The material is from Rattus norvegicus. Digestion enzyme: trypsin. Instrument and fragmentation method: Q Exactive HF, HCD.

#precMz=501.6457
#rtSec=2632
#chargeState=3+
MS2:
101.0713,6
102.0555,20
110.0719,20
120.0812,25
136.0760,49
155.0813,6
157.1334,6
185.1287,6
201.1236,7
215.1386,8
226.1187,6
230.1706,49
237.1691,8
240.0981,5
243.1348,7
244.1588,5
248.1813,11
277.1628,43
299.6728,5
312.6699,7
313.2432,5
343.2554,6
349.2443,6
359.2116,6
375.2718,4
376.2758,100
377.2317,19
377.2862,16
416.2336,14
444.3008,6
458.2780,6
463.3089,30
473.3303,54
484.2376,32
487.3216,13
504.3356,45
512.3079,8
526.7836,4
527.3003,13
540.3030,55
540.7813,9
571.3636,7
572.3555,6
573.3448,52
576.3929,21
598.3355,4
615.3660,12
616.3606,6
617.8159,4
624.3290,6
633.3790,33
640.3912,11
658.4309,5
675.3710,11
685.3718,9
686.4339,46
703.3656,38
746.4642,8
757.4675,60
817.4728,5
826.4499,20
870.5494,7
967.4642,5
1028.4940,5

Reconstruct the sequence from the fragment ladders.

The precursor at m/z 501.6457 with charge 3+ has a neutral mass of 1501.915 Da.

y ladder, starting at 19.018 for water plus a proton, read from the C-terminus:
y1 376.2758: +357.2580 = K(+229.16)
y2 504.3356: +128.0598 = Q
y3 633.3790: +129.0434 = E
y4 746.4642: +113.0852 = L/I
Last y ion to MH+: 756.46 = an open gap

b series, N-terminal residue first, counted from a proton (1.007):
b2 444.3008: +443.2935 = a gap, perhaps L/I + T, after taking off the terminal +229.16
b3 573.3448: +129.0440 = E
b4 686.4339: +113.0891 = L/I
b5 757.4675: +71.0336 = A
b6 870.5494: +113.0819 = L/I
From the last b ion to the whole peptide (MH+ - H2O): 614.36 = an open gap

From these steps alone: {443.2935}ELALEQK[TMT6plex]. L is written for L/I.

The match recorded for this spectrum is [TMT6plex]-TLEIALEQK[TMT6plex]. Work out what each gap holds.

443.2935 Da is [TMT6plex]-TL, whose residues add up to 443.295.
Whole peptide: calculated 1501.912 Da, measured 1501.915.

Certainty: very strong, 98%
What each peak is:
ion	m/z
y1	376.2758
y2	504.3356
y3	633.3790
y4	746.4642
b2	444.3008
b3	573.3448
b4	686.4339
b5	757.4675
b6	870.5494
y2-NH3 2+	244.1588
y3-H2O	615.3660
y3-NH3	616.3606
a4	658.4309
immonium Q	101.0713
immonium E	102.0555
cleaved tag	230.1706